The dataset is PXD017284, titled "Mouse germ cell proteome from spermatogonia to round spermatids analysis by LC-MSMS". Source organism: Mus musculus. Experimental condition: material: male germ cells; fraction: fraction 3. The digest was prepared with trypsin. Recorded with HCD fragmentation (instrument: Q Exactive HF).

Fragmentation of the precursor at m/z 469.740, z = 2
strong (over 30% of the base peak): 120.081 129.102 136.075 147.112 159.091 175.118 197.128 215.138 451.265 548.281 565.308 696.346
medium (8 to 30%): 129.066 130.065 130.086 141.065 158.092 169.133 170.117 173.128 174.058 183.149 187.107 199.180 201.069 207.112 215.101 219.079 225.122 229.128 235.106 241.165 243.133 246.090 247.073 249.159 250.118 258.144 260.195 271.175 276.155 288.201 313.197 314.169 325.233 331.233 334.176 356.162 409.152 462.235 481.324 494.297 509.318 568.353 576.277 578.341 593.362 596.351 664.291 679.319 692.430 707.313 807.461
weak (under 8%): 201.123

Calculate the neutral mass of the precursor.
The m/z less the proton mass (1.00728), all multiplied by 2, is 937.465 Da.

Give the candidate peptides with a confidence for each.
1. ELMNYLR (confidence 99%)

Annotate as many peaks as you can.
136.075: immonium Y
158.092: y_1-NH3
175.118: y_1
215.138: a_2
225.122: b_2-H2O
243.133: b_2
246.090: MN internal
271.175: y_2-NH3
288.201: y_2
356.162: b_3-H2O
409.152: MNY internal
451.265: y_3
548.281: y_4-NH3
565.308: y_4
679.319: y_5-NH3
696.346: y_5

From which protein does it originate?
Condensin-2 complex subunit D3 (Ncapd3, Q6ZQK0), residues 1216 to 1222.

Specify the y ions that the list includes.
y1, y2, y3, y4 and y5.

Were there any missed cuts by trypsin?
No site was missed.